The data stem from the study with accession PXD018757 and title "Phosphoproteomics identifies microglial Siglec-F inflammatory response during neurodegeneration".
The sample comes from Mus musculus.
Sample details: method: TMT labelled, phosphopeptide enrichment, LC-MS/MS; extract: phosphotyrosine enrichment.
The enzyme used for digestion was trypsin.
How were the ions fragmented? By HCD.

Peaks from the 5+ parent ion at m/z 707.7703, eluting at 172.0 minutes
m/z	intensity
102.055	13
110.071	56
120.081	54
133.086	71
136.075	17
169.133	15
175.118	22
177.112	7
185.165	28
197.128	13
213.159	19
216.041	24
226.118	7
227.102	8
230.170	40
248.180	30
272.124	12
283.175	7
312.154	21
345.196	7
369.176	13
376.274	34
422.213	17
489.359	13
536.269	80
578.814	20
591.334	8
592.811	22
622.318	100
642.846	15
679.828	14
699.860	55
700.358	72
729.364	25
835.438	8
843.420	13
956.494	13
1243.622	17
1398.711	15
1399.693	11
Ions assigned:
m/z 175.118: y1
m/z 1243.622: y7
m/z 622.318: y7 2+
m/z 679.828: y8 2+
m/z 729.364: y9 2+
m/z 835.438: y11 2+
m/z 345.196: b1
m/z 591.334: b3
m/z 843.420: b5
m/z 422.213: b5 2+
m/z 956.494: b6
m/z 536.269: b7 2+
m/z 592.811: b8 2+
m/z 1398.711: b10
m/z 699.860: b10 2+
m/z 169.133: int(PV-CO)
m/z 185.165: int(LV-CO)
m/z 197.128: int(PV)
m/z 213.159: int(LV)
m/z 227.102: int(PE)
m/z 272.124: int(VDG)
m/z 312.154: int(VDP)
m/z 369.176: int(PVDG)
m/z 102.055: imm(E)
m/z 110.071: imm(H)
m/z 120.081: imm(F)
m/z 136.075: imm(Y)
m/z 216.041: imm(Y(ph))
m/z 230.170: cleaved tag
m/z 700.358: b10 2+ M+1
Ranking:
1. [TMT6plex]-DFVDHIDLVDPVDGVVLVDPEY[Phospho]LK[TMT6plex]ER, probability 90%
Modifications: a TMT 6/10/11-plex tag on the N-terminus, phosphorylation on Y22 and a TMT 6/10/11-plex tag on K24 | Precursor error: +1.4 ppm | Intensity explained: 79% | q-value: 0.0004 | Source protein: Beta-arrestin-1 (Arrb1, Q8BWG8) | Protein positions: 26-51 | Species: Mus musculus | Neutral mass: 3533.815 Da | Residues whose order the peaks leave open: F2-V3, D4-H5, V9-D10, P11-V15, V16-L17, P20-E25